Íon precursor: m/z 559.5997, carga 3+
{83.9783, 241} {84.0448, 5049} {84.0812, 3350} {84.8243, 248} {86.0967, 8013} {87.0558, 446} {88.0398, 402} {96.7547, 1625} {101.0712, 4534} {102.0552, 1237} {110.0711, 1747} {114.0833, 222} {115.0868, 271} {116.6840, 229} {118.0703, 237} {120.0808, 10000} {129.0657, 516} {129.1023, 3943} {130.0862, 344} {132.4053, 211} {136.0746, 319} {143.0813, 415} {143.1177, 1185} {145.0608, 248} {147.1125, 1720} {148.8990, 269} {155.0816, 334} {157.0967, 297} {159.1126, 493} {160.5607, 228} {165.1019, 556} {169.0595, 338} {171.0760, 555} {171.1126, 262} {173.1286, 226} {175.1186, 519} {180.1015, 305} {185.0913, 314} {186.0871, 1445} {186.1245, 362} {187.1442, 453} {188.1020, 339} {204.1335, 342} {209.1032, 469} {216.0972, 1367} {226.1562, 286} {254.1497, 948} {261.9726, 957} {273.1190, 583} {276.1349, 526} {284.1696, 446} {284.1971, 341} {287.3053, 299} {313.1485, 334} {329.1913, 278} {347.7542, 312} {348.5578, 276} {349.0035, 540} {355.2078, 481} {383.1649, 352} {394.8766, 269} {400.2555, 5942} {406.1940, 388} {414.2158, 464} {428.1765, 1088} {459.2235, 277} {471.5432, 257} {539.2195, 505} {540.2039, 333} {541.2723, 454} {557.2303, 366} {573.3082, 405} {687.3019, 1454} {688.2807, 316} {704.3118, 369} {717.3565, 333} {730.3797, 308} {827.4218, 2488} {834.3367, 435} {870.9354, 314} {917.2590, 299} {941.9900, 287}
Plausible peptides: {"NTGQSSFQPSQDPGVK": "probable"}
Calculated mass: 1675.7802 Da
Matched intensity: 55%
Backbone bonds with an ion: 5 of 15
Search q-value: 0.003
Measured neutral mass: 1675.777 Da
Stretches of unproven order: N1-T2, Q4-Q8, P9-D12, P13-V15
Fragment matches:
- imm(F), 120.0808
- y4, 400.2555
- imm(Q-NH3), 84.0448
- imm(Q), 101.0712
- y1-H2O, 129.1023
- imm(K-NH3), 84.0812
- y8, 827.4218
- y1, 147.1125
- b2, 216.0972
- int(PSQD), 428.1765
- int(PGV), 254.1497
- b3, 273.1190
- y8++, 414.2158
- a1, 87.0558
- imm(D), 88.0398
- b6-H2O, 557.2303
- b4-H2O, 383.1649
- y1-NH3, 130.0862
- a2, 188.1020
- int(QPS), 313.1485

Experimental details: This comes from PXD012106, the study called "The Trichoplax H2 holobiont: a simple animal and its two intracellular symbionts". Origin (species): Trichoplax sp. H2. The sample: material: whole animals. The peptides result from digestion with trypsin. The instrument was Q Exactive, and the fragmentation method was HCD.